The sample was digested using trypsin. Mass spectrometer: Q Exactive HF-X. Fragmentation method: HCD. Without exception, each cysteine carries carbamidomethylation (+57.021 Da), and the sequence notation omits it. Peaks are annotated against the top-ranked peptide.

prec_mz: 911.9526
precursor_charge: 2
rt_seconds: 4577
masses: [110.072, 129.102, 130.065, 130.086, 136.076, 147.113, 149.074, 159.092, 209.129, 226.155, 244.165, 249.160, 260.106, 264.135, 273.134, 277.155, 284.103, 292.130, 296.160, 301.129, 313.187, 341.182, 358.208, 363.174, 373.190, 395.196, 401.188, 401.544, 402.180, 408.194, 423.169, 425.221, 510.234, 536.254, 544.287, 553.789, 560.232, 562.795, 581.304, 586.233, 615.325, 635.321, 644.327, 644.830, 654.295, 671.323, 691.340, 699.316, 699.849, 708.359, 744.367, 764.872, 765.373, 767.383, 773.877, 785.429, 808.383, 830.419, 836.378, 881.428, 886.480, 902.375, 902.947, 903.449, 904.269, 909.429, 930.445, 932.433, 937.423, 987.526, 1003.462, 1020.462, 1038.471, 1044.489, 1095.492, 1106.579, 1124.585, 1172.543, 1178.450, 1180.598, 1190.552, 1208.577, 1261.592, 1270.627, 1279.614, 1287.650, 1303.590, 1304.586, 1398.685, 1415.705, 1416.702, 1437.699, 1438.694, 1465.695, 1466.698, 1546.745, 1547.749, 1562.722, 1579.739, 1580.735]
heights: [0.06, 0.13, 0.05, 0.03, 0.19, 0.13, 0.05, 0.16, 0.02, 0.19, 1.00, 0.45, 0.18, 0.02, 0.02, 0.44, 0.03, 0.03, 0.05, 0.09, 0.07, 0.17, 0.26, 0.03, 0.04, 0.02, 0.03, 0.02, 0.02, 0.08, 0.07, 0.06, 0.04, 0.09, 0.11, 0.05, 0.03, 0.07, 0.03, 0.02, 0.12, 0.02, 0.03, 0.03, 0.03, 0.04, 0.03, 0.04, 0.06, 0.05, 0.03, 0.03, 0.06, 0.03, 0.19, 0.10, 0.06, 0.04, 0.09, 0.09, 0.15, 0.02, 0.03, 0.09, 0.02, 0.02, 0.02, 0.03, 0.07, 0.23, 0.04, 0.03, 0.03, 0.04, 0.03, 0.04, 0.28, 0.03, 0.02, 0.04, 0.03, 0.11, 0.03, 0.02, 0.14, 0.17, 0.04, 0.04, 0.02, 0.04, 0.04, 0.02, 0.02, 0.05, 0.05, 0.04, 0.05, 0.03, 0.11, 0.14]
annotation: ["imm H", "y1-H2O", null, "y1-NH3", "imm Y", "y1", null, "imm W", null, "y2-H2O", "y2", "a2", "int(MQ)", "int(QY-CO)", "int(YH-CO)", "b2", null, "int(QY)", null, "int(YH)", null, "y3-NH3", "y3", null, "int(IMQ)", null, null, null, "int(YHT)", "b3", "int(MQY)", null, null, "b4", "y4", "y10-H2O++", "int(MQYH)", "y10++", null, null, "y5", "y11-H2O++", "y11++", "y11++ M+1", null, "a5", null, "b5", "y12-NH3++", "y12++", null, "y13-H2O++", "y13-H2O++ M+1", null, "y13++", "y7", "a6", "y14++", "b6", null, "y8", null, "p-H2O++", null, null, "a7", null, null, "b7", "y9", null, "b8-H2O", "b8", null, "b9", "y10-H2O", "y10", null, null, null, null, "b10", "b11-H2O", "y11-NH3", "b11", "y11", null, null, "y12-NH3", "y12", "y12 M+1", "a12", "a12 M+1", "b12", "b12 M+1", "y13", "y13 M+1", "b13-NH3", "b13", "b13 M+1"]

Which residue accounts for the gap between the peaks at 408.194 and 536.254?
It works out to 128.060, which fits glutamine (Q) (residue mass 128.059).

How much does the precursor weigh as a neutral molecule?
Multiplying (m/z − 1.00728) by 2 gives a neutral mass of 1821.891 Da.

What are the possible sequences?
YIMQYHTTGLAWNPK [99%]